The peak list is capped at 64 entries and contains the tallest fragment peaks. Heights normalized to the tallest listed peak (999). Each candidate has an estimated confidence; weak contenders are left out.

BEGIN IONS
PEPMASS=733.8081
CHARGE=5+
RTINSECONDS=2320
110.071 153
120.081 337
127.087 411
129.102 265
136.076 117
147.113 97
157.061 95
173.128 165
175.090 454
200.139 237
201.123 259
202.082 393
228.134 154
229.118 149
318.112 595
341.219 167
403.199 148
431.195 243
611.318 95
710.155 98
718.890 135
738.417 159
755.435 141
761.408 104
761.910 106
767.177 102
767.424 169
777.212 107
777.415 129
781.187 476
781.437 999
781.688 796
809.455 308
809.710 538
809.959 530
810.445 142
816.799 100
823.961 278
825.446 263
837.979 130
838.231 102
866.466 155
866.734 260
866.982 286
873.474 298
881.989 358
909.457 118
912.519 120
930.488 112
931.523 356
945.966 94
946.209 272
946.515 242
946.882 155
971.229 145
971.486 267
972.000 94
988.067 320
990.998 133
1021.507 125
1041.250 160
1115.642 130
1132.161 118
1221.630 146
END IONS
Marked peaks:
147.113 → y1
873.474 → y8
930.488 → y9
1221.630 → y12
611.318 → y12++
767.424 → y15++
823.961 → y16++
1132.161 → y22++
816.799 → y24+++
946.209 → y27+++
1041.250 → y30+++
318.112 → b3
431.195 → b4
912.519 → b26+++
931.523 → b27+++
129.102 → y1-H2O
200.139 → y2-H2O
201.123 → y2-NH3
175.090 → a2
110.071 → imm. H
Candidates:
1) AMDLIGDLTLC(pam)GKPILGHVIAIKPGHGPNTELTAK (35%)
2) something else (65%)
Precursor neutral mass: 3664.004 Da

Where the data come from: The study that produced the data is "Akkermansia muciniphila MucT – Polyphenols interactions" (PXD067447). Material from Akkermansia muciniphila ATCC BAA-835 was analysed. Cleavage enzyme: trypsin. Setup: Orbitrap Exploris 480, HCD.